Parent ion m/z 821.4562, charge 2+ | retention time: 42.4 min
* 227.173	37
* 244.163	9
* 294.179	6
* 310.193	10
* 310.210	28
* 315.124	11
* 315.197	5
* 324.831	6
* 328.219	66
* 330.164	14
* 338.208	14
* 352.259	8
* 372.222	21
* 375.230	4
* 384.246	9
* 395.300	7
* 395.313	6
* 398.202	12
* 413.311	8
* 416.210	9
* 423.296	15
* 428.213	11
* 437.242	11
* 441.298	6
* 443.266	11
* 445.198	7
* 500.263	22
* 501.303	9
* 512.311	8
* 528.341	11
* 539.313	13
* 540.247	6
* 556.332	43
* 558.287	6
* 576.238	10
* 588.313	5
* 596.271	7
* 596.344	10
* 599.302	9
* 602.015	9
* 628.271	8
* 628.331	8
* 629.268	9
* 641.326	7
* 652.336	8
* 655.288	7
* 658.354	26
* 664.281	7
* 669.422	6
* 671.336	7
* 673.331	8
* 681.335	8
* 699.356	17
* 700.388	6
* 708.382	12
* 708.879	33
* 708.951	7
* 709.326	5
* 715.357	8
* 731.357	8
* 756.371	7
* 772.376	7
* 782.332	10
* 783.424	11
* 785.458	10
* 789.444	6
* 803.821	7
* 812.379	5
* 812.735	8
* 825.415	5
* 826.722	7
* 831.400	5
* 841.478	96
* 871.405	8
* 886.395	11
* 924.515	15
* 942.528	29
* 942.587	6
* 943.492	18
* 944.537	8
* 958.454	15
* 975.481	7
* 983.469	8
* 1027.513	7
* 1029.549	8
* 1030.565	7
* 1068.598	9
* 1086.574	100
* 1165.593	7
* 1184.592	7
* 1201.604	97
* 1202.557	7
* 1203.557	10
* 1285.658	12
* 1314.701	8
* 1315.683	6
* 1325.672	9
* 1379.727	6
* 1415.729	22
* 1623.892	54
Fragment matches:
1086.574  b11
1201.604  y13
841.478  y9
328.219  b3
556.332  b5
227.173  b2
942.528  y10
310.210  b3-H2O
1415.729  y15
372.222  y4
699.356  y15-H2O++
924.515  y10-H2O
423.296  b4-H2O
330.164  TID internal
539.313  y6-NH3
708.382  y15++
783.424  b8-H2O
528.341  a5
443.266  y5
244.163  y2
1314.701  y14
1029.549  y11
1184.592  y13-NH3
700.388  b7
669.422  y7
315.197  y3
Shortlist:
* IITIDGSTGDILAGAPK - 99%
Modified residues: none
Formula: C72H124N18O25
Calculated monoisotopic mass: 1640.8985 Da
Precursor error: -0.4 ppm
Matched intensity: 50%
Backbone bonds with an ion: 13 of 16
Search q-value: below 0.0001
Protein's organism: Caulobacter vibrioides
Precursor neutral mass: 1640.898 Da
Cleavage: one end was not made by the enzyme
Stretches of unproven order: G9-D10, P16-K17

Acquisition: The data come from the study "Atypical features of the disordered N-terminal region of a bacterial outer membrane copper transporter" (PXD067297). The specimen is from Caulobacter vibrioides NA1000. Experimental condition: strain: NA1000; medium: PYE. Protease for the digest: trypsin. What were the spectra measured on? timsTOF Pro.